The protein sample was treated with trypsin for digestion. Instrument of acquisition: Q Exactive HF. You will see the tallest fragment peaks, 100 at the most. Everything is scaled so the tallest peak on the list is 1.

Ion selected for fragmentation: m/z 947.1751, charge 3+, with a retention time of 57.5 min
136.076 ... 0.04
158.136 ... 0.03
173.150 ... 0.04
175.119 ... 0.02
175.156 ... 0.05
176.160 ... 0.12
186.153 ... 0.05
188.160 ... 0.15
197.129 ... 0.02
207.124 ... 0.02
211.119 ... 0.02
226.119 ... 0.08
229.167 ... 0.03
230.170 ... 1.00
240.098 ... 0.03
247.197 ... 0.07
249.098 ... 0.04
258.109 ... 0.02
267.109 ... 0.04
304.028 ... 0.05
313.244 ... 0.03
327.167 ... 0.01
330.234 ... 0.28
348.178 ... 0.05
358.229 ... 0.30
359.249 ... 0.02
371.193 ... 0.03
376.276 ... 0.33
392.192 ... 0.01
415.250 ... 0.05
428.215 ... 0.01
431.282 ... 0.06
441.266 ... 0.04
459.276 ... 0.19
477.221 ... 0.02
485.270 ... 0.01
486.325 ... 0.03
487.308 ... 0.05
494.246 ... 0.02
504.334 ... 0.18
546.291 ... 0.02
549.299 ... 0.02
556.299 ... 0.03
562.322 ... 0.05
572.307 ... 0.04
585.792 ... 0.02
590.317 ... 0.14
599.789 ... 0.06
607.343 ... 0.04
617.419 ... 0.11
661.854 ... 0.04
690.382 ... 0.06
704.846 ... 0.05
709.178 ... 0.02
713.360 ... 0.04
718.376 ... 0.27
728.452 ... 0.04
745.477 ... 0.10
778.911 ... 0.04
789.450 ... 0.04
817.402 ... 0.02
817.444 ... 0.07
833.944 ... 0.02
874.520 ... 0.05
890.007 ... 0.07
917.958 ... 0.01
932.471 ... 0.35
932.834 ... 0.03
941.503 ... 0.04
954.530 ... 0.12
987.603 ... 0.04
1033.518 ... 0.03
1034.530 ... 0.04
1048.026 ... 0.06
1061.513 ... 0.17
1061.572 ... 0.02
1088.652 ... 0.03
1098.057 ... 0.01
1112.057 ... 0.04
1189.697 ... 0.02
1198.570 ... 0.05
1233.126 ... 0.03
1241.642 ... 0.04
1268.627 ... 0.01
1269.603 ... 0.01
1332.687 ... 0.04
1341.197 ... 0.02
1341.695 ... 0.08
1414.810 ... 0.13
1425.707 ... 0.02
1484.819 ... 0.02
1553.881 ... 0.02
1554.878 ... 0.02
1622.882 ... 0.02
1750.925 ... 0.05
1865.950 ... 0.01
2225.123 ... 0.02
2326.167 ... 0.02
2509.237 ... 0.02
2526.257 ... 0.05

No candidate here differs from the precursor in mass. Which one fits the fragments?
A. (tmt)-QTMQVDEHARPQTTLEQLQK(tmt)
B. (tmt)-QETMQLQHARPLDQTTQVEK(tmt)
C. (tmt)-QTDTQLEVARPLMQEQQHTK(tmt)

A = (tmt)-QTMQVDEHARPQTTLEQLQK(tmt). Matched fragment ions of the b and y series: 27 for A, 3 for B and 4 for C.

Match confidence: 99%
Fragment matches: {"226.119": "PQ internal", "230.170": "tag ion", "240.098": "EQ-H2O internal", "249.098": "EH-H2O internal", "258.109": "EQ internal", "267.109": "EH internal", "327.167": "PQT internal", "330.234": "a(1)", "358.229": "b(1)", "359.249": "y(1)-NH3", "371.193": "LEQ internal", "376.276": "y(1)", "428.215": "PQTT internal", "431.282": "a(2)", "441.266": "b(2)-H2O", "459.276": "b(2)", "486.325": "y(2)-H2O", "487.308": "y(2)-NH3", "494.246": "EHAR internal", "504.334": "y(2)", "562.322": "a(3)", "572.307": "b(3)-H2O", "590.317": "b(3)", "599.789": "b(8)++", "617.419": "y(3)", "690.382": "a(4)", "704.846": "b(10)-NH3++", "713.360": "b(10)++", "718.376": "b(4)", "728.452": "y(4)-NH3", "745.477": "y(4)", "789.450": "a(5)", "817.402": "b(12)-NH3++", "817.444": "b(5)", "874.520": "y(5)", "890.007": "y(13)++", "917.958": "b(14)-H2O++", "932.471": "b(6)", "941.503": "p-NH3+++", "954.530": "y(14)++", "987.603": "y(6)", "1033.518": "a(7)", "1034.530": "a(7) iso1", "1048.026": "b(16)++", "1061.513": "b(7)", "1061.572": "y(16)++", "1088.652": "y(7)", "1112.057": "b(17)++", "1189.697": "y(8)", "1198.570": "b(8)", "1233.126": "y(19)-NH3++", "1241.642": "y(19)++", "1269.603": "b(9)", "1414.810": "y(10)", "1425.707": "b(10)", "1553.881": "y(11)-NH3", "1554.878": "y(11)-NH3 iso1"}